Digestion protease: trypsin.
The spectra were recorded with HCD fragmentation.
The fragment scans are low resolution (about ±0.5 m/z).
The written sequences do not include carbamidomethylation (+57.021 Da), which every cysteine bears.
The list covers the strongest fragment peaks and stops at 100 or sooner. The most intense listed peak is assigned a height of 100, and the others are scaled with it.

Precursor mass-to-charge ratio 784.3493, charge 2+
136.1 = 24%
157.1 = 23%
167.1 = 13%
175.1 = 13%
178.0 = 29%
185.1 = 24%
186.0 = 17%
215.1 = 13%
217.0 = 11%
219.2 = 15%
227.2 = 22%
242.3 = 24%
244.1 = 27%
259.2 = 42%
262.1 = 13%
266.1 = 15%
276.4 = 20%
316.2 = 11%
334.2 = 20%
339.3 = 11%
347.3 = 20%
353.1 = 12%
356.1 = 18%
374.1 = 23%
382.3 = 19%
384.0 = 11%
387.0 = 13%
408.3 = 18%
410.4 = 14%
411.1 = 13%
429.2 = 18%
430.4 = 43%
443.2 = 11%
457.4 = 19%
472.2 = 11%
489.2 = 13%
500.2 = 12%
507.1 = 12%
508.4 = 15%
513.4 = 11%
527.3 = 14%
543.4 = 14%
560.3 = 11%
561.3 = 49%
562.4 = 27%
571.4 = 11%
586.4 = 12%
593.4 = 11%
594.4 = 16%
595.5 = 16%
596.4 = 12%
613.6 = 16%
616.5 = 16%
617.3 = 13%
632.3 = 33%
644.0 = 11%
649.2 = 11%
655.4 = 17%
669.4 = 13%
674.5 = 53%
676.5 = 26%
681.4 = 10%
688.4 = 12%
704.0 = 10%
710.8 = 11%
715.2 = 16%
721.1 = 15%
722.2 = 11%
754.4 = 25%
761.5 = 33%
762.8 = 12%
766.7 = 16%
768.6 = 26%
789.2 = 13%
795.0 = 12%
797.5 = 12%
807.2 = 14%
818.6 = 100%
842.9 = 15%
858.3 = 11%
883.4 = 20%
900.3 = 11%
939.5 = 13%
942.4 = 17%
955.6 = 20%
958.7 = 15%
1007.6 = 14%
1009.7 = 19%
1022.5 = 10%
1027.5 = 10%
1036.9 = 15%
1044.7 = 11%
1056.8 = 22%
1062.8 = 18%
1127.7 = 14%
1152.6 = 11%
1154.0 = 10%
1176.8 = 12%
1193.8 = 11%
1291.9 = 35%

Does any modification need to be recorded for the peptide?
Modified: yes (oxidation on M2).

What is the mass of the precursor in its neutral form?
That works out to 1566.684 Da: (m/z − 1.00728) × 2.

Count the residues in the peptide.
Residue count: 14.

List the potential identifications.
EM[Oxidation]DDNEGSLTLATR
Estimated confidence: 0.99

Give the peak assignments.
y1+: 175.1
y2+: 276.4
y3+: 347.3
y5+: 561.3
y6+: 674.5
y7+: 761.5
y8+: 818.6
y11+: 1176.8
y12+: 1291.9
b4+: 507.1
b7+: 807.2
b9+: 1007.6
b2-H2O+: 259.2
b3-H2O+: 374.1
b4-H2O+: 489.2

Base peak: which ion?
The identity of the m/z 818.6 peak is y8+: the last 8 residues (GSLTLATR), charge 1+.